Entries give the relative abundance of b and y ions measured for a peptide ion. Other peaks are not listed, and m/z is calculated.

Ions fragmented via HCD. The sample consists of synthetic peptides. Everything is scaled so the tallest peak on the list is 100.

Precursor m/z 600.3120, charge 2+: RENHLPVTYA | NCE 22
253.118  20.4 y2
286.151  0.7 b2
325.672  4.5 b5++
354.166  20.5 y3
374.198  4.8 b6++
400.194  0.7 b3
423.733  34.2 b7++
453.234  0.8 y4
474.257  61.6 b8++
537.253  10.7 b4
550.287  73.3 y5
555.788  54.3 b9++
650.337  100.0 b5
663.371  7.0 y6
747.390  1.7 b6
800.430  0.8 y7
846.458  29.0 b7
947.506  18.4 b8

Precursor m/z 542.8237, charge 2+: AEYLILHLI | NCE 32
132.102  6.0 y1
201.087  100.0 b2
245.186  9.4 y2
364.150  46.2 b3
382.245  72.2 y3
442.784  4.2 y7++
477.234  12.3 b4
495.329  44.4 y4
590.318  2.8 b5
608.413  60.0 y5
721.497  41.3 y6
840.461  4.1 b7
884.560  45.4 y7
1013.603  2.7 y8

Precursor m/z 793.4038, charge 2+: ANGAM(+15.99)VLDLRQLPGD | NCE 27
134.045  0.5 y1
186.087  3.0 b2
191.066  0.4 y2
243.109  8.3 b3
288.119  100.0 y3
314.146  4.8 b4
401.203  5.4 y4
461.181  4.3 b5
529.262  1.7 y5
529.277  1.7 b10++
560.250  3.0 b6
593.306  7.5 b11++
636.834  1.1 y11++
649.848  5.3 b12++
673.334  2.2 b7
685.363  8.9 y6
698.374  2.2 b13++
700.864  1.0 y13++
726.885  2.1 b14++
757.885  0.6 y14++
788.361  2.3 b8
798.447  13.7 y7
901.445  0.9 b9
913.474  19.3 y8
1026.558  21.1 y9
1057.546  2.9 b10
1125.626  11.7 y10
1185.604  3.5 b11
1272.662  8.3 y11
1298.688  39.8 b12
1343.699  1.3 y12
1400.720  2.0 y13